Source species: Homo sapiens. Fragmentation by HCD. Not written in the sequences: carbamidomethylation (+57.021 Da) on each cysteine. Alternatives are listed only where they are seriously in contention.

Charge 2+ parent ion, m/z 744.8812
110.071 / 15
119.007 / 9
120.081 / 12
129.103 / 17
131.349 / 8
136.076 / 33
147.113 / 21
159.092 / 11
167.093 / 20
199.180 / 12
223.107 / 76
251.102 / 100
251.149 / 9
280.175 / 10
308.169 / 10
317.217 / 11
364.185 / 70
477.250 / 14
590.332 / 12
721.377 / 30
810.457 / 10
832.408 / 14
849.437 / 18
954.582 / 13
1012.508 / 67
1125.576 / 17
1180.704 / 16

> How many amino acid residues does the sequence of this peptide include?
It contains 12 residues.

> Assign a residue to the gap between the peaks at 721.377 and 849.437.
gap=128.060; residue=glutamine (Q); residue mass=128.059

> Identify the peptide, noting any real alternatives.
SYLLYQMLCGIK (99%)

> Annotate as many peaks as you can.
147.113	y1
317.217	y3
477.250	y4
590.332	y5
721.377	y6
849.437	y7
1125.576	y9
251.102	b2
364.185	b3
1012.508	b8
129.103	y1-18
832.408	y7-17
223.107	a2
136.076	Y immonium

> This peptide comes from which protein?
Mitogen-activated protein kinase 8 (MAPK8, P45983), residues 129 to 140; number of other genes with the same peptide: 2.